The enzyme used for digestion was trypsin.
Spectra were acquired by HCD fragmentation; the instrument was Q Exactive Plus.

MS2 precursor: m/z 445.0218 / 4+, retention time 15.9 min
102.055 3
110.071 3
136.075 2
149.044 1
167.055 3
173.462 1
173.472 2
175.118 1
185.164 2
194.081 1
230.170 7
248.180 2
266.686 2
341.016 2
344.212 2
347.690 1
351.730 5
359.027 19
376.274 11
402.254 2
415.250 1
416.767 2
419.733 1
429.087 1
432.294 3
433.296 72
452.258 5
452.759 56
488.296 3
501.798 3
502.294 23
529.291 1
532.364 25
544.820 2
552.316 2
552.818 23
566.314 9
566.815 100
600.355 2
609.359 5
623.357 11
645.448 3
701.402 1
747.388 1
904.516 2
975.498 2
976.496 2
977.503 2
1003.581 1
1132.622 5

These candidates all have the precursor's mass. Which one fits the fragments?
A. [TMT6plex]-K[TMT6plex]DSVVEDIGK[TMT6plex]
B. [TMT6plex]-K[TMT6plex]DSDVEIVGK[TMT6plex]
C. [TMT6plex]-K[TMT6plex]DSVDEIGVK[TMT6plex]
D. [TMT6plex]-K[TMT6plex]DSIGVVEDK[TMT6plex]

B

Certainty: 0.99
Peak identities: 102.055 (immonium E); 230.170 (whole tag); 266.686 (y(3)^2); 351.730 (b(2)^2); 376.274 (y(1)); 433.296 (y(2)); 452.759 (b(4)^2); 502.294 (b(5)^2); 532.364 (y(3)); 566.815 (b(6)^2); 623.357 (b(7)^2); 645.448 (y(4)); 701.402 (b(9)^2); 904.516 (b(4)); 1003.581 (b(5)); 1132.622 (b(6))